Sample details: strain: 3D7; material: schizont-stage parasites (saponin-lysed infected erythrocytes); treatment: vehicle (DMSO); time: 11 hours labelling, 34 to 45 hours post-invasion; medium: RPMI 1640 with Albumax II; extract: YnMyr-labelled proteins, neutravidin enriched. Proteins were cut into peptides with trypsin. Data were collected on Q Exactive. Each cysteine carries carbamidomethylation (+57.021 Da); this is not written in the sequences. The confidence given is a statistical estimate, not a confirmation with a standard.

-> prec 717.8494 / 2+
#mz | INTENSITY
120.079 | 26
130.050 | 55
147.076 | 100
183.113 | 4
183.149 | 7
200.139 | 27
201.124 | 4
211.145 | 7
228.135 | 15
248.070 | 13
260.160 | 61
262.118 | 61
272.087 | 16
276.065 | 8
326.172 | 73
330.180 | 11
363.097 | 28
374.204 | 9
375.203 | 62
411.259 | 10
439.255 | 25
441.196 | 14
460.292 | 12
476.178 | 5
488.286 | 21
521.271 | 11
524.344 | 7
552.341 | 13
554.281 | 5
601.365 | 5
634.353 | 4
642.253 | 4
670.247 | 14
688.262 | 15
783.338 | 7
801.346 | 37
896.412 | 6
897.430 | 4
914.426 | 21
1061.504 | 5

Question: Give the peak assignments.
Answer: {"147.076": "y1", "326.172": "int(DPL)", "375.203": "int(LFN)", "262.118": "int(FN)", "260.160": "y2", "130.050": "y1-NH3", "801.346": "b7", "363.097": "b3", "200.139": "int(NI-CO)", "120.079": "immonium F", "439.255": "int(PLDL)", "914.426": "b8", "488.286": "int(LLFN)", "228.135": "int(NI)", "688.262": "b6", "441.196": "int(DPLD)", "670.247": "b6-H2O", "248.070": "b2", "552.341": "int(PLDLL)", "521.271": "y4", "374.204": "y3", "276.065": "int(CD)", "783.338": "b7-H2O", "183.149": "int(PL-CO)", "211.145": "int(PL)", "896.412": "b8-H2O", "1061.504": "b9", "634.353": "y5"}

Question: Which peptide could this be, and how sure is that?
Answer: SCDPLDLLFNIQ (confidence 99%)

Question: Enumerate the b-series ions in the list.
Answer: b2, b3, b6, b7, b8 and b9.